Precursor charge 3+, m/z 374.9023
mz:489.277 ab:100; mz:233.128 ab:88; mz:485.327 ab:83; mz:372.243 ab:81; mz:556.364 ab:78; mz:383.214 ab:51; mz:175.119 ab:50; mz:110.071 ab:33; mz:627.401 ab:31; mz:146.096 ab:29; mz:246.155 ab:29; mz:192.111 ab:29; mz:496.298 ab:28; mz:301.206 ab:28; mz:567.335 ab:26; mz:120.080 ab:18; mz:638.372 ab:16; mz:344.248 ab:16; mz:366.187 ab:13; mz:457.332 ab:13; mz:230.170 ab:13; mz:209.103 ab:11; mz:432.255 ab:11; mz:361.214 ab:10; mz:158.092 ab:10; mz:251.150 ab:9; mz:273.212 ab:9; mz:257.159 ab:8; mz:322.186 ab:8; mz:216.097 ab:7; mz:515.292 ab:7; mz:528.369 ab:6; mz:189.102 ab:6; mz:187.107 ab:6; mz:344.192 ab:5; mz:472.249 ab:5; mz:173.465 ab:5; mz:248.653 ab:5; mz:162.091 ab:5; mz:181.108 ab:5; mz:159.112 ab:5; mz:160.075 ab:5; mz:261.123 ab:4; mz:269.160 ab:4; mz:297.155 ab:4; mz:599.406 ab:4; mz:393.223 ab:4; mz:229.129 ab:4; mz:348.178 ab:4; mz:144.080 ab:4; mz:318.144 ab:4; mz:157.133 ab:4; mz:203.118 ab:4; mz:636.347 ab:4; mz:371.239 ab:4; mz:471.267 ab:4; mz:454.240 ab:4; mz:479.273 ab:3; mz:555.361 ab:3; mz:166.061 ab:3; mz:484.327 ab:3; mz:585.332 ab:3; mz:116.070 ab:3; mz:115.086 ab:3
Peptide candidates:
- [+229.1629]-AALAALHAR: firm, 99%
PTMs: a TMT 6/10/11-plex tag on the N-terminus; Elemental formula: C47[13C]4H88N15[15N]O12; Calculated monoisotopic mass: 1121.6872 Da; Mass error: -1.9 ppm; Explained intensity: 64%; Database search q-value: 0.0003; Protein match: Conserved oligomeric Golgi complex subunit 4 (CTHT_0056620, G0SCB4); Position in protein: 27-35; Species: Chaetomium thermophilum; Order not fixed by the main ion series: none
Assigned peaks: 110.071 imm(H); 158.092 y1-NH3; 175.119 y1; 181.108 internal-HA-CO; 192.111 y3^2; 209.103 internal-HA; 229.129 y2-NH3; 230.170 intact tag; 246.155 y2; 248.653 y4^2; 251.150 internal-LH; 273.212 a1; 301.206 b1; 322.186 internal-ALH; 344.248 a2; 366.187 y3-NH3; 372.243 b2; 383.214 y3; 393.223 internal-AALH; 457.332 a3; 479.273 y4-NH3; 485.327 b3; 496.298 y4; 528.369 a4; 556.364 b4; 567.335 y5; 599.406 a5; 627.401 b5; 638.372 y6

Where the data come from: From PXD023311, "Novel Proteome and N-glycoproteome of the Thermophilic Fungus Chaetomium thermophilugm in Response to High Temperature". Derived from Thermochaetoides thermophila. Sample conditions: strain: CGMCC 3.17990; material: mycelium; medium: CCM medium; time: 3 days growth; temperature: 30, 50 and 55 °C mixed in one TMT set; fraction: 18. Digest: trypsin. These are HCD spectra acquired on Q Exactive Plus.